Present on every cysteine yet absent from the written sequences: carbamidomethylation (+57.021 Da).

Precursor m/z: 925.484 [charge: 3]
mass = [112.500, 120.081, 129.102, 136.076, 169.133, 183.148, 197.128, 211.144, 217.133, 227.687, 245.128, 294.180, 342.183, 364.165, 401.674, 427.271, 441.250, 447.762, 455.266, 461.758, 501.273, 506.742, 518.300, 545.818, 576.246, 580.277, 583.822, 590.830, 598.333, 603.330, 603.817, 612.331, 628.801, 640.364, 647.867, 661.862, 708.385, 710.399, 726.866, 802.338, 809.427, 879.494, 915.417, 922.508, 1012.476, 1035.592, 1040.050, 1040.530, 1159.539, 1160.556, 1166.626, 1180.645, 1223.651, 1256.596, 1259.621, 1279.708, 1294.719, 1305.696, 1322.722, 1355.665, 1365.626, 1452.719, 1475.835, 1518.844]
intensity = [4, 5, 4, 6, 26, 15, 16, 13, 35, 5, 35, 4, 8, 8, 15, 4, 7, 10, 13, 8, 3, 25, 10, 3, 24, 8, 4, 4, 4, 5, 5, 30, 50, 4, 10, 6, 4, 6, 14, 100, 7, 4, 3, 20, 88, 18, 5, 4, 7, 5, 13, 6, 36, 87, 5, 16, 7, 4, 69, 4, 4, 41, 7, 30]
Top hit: SSK(+43.01)AVVHGILMGVPVPFPIPEPDGCK
Confidence: 85%
Modified residues: carbamylation on K3; Theoretical neutral mass: 2773.4295 Da; Share of listed intensity explained: 88%; Protein: NPC intracellular cholesterol transporter 2 (NPC2, P61916); Species: Homo sapiens; Stretches of unproven order: S1-G8, P20-E21, P22-D23, G24-K26
Fragment annotation: [(802.338, "y7"), (1012.476, "y9"), (1256.596, "y11"), (1322.722, "b13"), (628.801, "y11++"), (1452.719, "y13"), (1223.651, "b12"), (217.133, "int. PF-CO"), (245.128, "int. PF"), (612.331, "b12++"), (1518.844, "b15"), (169.133, "int. VP-CO"), (506.742, "y9++"), (576.246, "y5"), (922.508, "b9"), (1035.592, "b10"), (197.128, "int. VP"), (401.674, "y7++"), (183.148, "int. PI-CO"), (726.866, "y13++"), (455.266, "int. PFPI"), (211.144, "int. PI"), (1166.626, "b11"), (518.300, "b10++"), (364.165, "y3"), (580.277, "y10++"), (461.758, "b9++"), (342.183, "int. PFP"), (1159.539, "y10"), (441.250, "int. PVPF"), (809.427, "b8"), (710.399, "b14++"), (661.862, "b13++"), (603.817, "b12-NH3++"), (603.330, "b12-H2O++"), (120.081, "immonium F"), (583.822, "b11++"), (129.102, "y1-H2O"), (1305.696, "b13-NH3"), (1355.665, "y12"), (294.180, "int. PVP"), (915.417, "y8")]

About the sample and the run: Source organism: Homo sapiens. Biopsy ground in liquid nitrogen, TCA/acetone precipitation, urea solubilisation, reduction/alkylation, trypsin digestion; EASY-nLC 1200 nanoflow LC, Orbitrap Exploris 480, label-free. Recorded for this sample: material: colon biopsy tissue; clinical group: severe ulcerative colitis; treatment: none (no infliximab history). enzyme=trypsin. Instrument: Orbitrap Exploris 480, HCD.